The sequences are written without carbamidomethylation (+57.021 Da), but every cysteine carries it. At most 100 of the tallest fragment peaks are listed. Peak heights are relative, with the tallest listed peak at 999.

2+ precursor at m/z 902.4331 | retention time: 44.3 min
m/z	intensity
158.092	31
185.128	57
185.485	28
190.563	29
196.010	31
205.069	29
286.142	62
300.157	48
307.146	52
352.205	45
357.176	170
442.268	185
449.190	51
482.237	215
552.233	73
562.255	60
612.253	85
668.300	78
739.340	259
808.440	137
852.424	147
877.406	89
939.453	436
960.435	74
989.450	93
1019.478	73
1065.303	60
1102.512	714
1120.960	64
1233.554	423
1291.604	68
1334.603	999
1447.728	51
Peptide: LADGITMYSIAADSYGR
Confidence: almost certain
Next best: none close
Modified residues: none; Calculated monoisotopic mass: 1802.8509 Da; Mass error: +0.4 ppm; Bond coverage: 11 of 16; Precursor neutral mass: 1802.852 Da; Order taken from the database: L1-A2, A12-D13, S14-R17
Fragment ions: 1334.60 is y12, 1102.51 is y10, 939.45 is y9, 1233.55 is y11, 739.34 is y7, 482.24 is y4, 357.18 is b4, 852.42 is y8, 668.30 is y6, 286.14 is int(DGI), 185.13 is b2, 300.16 is b3, 158.09 is y1-NH3

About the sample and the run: Derived from Arabidopsis thaliana. Proteolysis: trypsin.